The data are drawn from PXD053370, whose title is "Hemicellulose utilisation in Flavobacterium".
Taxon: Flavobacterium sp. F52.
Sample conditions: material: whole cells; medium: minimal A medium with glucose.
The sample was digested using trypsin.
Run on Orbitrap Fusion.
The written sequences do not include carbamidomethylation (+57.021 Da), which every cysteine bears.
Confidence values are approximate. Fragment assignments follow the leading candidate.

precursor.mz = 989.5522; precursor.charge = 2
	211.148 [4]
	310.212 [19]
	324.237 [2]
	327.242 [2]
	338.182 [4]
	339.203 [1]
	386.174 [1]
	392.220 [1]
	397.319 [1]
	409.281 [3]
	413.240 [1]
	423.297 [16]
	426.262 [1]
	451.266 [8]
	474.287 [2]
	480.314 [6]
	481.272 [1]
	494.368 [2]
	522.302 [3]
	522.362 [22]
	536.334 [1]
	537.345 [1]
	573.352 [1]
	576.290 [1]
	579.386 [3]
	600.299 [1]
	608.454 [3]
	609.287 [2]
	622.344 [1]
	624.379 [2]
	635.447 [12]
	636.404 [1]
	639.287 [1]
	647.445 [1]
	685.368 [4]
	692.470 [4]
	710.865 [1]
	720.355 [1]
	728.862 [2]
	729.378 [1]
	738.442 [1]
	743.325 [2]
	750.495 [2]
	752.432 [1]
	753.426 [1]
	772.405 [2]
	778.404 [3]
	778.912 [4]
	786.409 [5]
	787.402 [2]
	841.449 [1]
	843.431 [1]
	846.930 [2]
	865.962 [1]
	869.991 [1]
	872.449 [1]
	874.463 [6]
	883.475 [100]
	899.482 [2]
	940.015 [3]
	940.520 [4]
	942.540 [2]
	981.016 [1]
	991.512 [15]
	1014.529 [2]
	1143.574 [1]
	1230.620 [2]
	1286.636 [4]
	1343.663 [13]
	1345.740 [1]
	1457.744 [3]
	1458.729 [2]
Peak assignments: 338.182 -> y2 +YR | 451.266 -> y3 +L | 522.302 -> y4 +A | 685.368 -> y5 +Y | 786.409 -> y6 +T | 899.482 -> y7 +L | 1014.529 -> y8 +D | 1286.636 -> y11 +GSQ | 1343.663 -> y12 +G | 728.862 -> y13 2+ +L | 778.404 -> y14 2+ +V | 883.475 -> y16 2+ +PI | 940.015 -> y17 2+ +I | 310.212 -> b3 +VIP | 423.297 -> b4 +I | 522.362 -> b5 +V | 635.447 -> b6 +L | 692.470 -> b7 +G | 720.355 -> y13-NH3 2+ | 874.463 -> y16-H2O 2+ | 494.368 -> a5 | 480.314 -> PIVLG internal | 778.912 -> y14 2+ isotope | 940.520 -> y17 2+ isotope
Putative IDs:
#1 VIPIVLGGSQDLTYALYR (99%)
Modified residues: none
Formula: C92H148N22O26
Calculated monoisotopic mass: 1977.0935 Da
Bonds covered: 14 of 17